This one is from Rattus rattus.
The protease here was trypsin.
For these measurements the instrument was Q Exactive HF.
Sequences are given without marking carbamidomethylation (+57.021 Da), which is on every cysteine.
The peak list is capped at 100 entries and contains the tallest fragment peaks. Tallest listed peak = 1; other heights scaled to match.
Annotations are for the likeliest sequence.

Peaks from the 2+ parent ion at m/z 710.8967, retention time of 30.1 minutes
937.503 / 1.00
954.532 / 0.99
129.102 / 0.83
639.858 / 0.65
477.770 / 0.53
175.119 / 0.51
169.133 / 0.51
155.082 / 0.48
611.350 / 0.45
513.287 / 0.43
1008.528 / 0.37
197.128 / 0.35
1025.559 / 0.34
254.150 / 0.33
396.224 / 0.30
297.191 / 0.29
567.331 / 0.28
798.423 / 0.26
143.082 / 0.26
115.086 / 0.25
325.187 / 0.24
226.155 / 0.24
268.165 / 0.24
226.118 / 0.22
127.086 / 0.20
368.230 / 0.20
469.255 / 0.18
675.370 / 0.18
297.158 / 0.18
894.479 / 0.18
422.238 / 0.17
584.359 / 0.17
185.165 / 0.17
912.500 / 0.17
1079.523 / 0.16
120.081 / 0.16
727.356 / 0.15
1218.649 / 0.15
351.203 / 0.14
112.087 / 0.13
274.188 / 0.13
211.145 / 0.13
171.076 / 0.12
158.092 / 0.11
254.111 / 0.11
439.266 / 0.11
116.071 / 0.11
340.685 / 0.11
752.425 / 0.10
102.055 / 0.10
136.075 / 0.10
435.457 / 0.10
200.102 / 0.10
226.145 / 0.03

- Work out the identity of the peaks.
  175.119,y1 +R
274.188,y2 +V
584.359,y5 +PGR
954.532,y8 +PLC
477.770,y8 2+
1025.559,y9 +A
513.287,y9 2+
611.350,y11 2+ +PV
639.858,y12 2+ +G
675.370,y13 2+ +A
143.082,b2 +AA
200.102,b3 +G
297.158,b4 +P
396.224,b5 +V
158.092,y1-NH3
567.331,y5-NH3
727.356,y6-NH3
937.503,y8-NH3
469.255,y8-NH3 2+
1008.528,y9-NH3
115.086,a2
368.230,a5
127.086,internal GP-CO
155.082,internal GP
169.133,internal PV-CO
197.128,internal PV
211.145,internal PL
226.118,internal AGP
254.150,internal GPV
268.165,internal PVA
325.187,internal AGPV
112.087,imm R-NH3

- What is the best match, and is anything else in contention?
  #1 AAGPVAPLCPGRVR (high)

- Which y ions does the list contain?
  y1, y2, y5, y8, y9, y11, y12 and y13.

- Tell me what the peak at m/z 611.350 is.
  At m/z 611.350: y11 2+, corresponding to the last 11 residues (PVAPLCPGRVR), charge 2+.